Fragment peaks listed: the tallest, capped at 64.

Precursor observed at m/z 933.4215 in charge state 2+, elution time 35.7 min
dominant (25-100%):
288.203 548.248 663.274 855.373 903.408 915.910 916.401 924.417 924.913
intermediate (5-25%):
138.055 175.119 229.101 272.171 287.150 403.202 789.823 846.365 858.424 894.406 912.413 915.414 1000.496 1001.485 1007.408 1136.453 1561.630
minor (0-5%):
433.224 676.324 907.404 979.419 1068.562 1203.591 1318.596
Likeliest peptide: [Acetyl]-SFRDDNTEEGRNDLR
Confidence: almost certain
PTMs: acetylation on the N-terminus | Elemental formula: C74H116N26O31 | Calculated monoisotopic mass: 1864.8300 Da | Precursor error: -0.8 ppm | Bond coverage: 7 of 14 | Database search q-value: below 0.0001 | Species: Arabidopsis thaliana | Observed mass: 1864.828 Da
Matched peaks:
* 924.913 = precursor-NH3++
* 288.203 = y2+
* 663.274 = b5+
* 924.417 = precursor-H2O++
* 548.248 = b4+
* 175.119 = y1+
* 789.823 = b13++
* 846.365 = b14++
* 1561.630 = b13-NH3+
* 1136.453 = b9+
* 1007.408 = b8+
* 1318.596 = y11+
* 433.224 = b3+
* 979.419 = a8+

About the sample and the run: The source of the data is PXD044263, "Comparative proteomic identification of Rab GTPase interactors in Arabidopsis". The sample was prepared from Arabidopsis thaliana. For digestion, trypsin was used. Data were collected on Q Exactive.